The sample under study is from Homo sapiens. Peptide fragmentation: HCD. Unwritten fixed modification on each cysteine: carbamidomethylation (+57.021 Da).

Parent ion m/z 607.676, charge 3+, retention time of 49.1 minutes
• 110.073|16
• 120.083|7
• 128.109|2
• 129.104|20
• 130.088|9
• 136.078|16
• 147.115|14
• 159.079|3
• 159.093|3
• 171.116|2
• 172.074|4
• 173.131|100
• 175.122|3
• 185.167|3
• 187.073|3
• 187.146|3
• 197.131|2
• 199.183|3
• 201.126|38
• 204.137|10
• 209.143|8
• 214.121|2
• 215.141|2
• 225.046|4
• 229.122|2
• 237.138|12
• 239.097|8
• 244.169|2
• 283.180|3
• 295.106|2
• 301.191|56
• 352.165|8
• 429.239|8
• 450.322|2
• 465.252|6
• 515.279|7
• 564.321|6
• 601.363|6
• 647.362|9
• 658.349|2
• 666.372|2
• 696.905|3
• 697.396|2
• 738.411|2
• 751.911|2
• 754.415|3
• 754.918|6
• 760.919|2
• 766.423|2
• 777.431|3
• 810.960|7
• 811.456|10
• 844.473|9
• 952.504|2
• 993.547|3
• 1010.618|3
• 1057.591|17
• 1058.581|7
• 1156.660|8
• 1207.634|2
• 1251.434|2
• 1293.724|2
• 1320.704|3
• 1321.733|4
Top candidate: SILDVHVNVGGRSSVPGK
Posterior probability: 99%
Molecular formula: C78H133N25O25
Calculated monoisotopic mass: 1819.9904 Da
Bonds covered: 10 of 17
Order taken from the database: S1-I2, N8-V9, G10-V15
Marked peaks: 173.131 (a2), 301.191 (y3), 201.126 (b2), 129.104 (y1-H2O), 1057.591 (y11), 110.073 (imm(H)), 147.115 (y1), 237.138 (VH internal), 204.137 (y2), 811.456 (y16++ isotope), 844.473 (y9), 130.088 (y1-NH3), 647.362 (y13++), 429.239 (b4), 352.165 (DVH internal), 1156.660 (y12), 209.143 (VH-CO internal), 810.960 (y16++), 465.252 (LDVH internal), 754.415 (y15++), 283.180 (y3-H2O), 696.905 (y14++), 229.122 (LD internal), 214.121 (VN internal), 1293.724 (y13), 760.919 (b15++), 751.911 (b15-H2O++), 197.131 (VP internal)